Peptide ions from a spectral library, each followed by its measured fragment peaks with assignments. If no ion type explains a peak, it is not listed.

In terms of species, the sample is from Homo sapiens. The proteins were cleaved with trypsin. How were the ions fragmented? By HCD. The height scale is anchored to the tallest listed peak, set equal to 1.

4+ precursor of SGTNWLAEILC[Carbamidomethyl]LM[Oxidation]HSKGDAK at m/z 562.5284
102.055  0.377 <E immonium>
117.066  0.114 <a2>
129.103  0.271 <y1-H2O>
133.044  0.117 <C(cam) immonium>
145.061  0.186 <b2>
147.114  0.203 <y1>
159.092  0.333 <W immonium>
173.093  0.164 <int(AE-CO)>
201.088  0.334 <int(AE)>
216.099  0.115 <int(TN)>
218.151  0.818 <y2>
246.129  0.178 <int(LC[Carbamidomethyl]-CO)>
273.137  0.128 <int(NW-CO)>
274.122  0.288 <int(LC[Carbamidomethyl])>
301.132  0.143 <int(NW)>
314.172  0.242 <int(LAE)>
360.154  0.238 <b4>
390.202  0.154 <y4>
445.221  0.115 <y8++>
500.232  0.147 <int(M[Oxidation]HSK)>
501.753  0.235 <y9++>
518.238  0.260 <a5>
528.228  0.215 <b5-H2O>
529.212  0.291 <b5-NH3>
546.230  0.458 <b5>
549.774  0.286 <y10-CH4SO++>
581.772  0.750 <y10++>
606.318  0.305 <y11-CH4SO++>
638.314  1.000 <y11++>
641.316  0.177 <b6-H2O>
659.325  0.148 <b6>
694.860  0.516 <y12++>
712.356  0.144 <b7-H2O>
730.365  0.116 <b7>
742.393  0.311 <y7>
750.388  0.135 <y13-H2O++>
750.885  0.136 <y13-H2O++ isotope>
759.379  0.375 <y13++>
794.899  0.688 <y14++>
841.397  0.146 <b8-H2O>
Est. probability: 99%

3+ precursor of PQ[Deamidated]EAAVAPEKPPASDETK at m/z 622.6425
129.102  0.738 <y1-H2O>
130.086  0.132 <y1-NH3>
141.102  0.091 <int(AP-CO)>
147.113  0.269 <y1>
169.097  0.109 <int(AP)>
199.108  0.410 <a2>
227.103  0.566 <b2>
240.134  0.220 <int(EK-H2O)>
242.150  0.090 <int(AAV)>
248.160  0.295 <y2>
258.145  0.132 <int(EK)>
272.124  0.090 <int(EAA)>
298.140  0.114 <int(APE)>
312.119  0.067 <int(Q[Deamidated]EA-H2O)>
330.130  0.082 <int(Q[Deamidated]EA)>
337.188  0.071 <int(PEK-H2O)>
355.197  0.304 <int(PEK)>
356.145  0.383 <b3>
359.193  0.067 <y3-H2O>
371.191  0.078 <int(EAAV)>
374.179  0.086 <y7++>
401.166  0.080 <int(Q[Deamidated]EAA)>
422.706  0.176 <y8++>
427.182  0.263 <b4>
468.208  0.146 <int(PPASD)>
470.224  0.142 <a5>
498.219  0.335 <b5>
597.289  0.102 <b6>
599.800  0.117 <y11++>
650.301  0.068 <y6>
747.352  0.396 <y7>
826.393  0.129 <y8-H2O>
844.404  1.000 <y8>
972.504  0.068 <y9>
1198.594  0.198 <y11>
Est. probability: 99%